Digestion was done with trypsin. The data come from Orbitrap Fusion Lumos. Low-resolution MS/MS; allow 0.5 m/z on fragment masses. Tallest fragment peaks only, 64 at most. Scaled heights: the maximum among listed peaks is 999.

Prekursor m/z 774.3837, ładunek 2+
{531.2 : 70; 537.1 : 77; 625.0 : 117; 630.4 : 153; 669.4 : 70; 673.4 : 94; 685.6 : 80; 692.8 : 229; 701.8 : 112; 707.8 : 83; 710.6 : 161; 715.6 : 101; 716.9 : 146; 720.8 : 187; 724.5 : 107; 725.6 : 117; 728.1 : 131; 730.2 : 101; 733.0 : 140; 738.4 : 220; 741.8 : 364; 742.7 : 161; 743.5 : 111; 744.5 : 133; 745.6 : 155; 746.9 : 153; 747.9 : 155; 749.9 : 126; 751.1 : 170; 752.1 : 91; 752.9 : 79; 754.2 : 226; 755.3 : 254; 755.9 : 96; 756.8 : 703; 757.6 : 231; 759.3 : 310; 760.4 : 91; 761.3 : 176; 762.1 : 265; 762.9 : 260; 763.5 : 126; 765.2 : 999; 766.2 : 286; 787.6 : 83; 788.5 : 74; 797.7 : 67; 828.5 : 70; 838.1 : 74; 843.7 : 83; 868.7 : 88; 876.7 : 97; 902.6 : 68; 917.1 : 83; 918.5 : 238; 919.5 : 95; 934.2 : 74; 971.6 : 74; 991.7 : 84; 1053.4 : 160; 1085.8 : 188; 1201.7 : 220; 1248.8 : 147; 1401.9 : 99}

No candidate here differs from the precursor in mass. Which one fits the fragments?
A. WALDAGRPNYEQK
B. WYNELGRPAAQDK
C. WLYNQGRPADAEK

Answer: C (WLYNQGRPADAEK). b and y ions that find a matching peak: 4 for A, 4 for B and 11 for C.

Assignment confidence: very high
What each peak is: 765.2 is parent-18(2+); 918.5 is b7; 1201.7 is b10; 1085.8 is y10; 630.4 is y6; 1248.8 is y11; 744.5 is b6-18; 625.0 is y11(2+); 1401.9 is b12; 919.5 is b7+i; 843.7 is y8; 971.6 is y9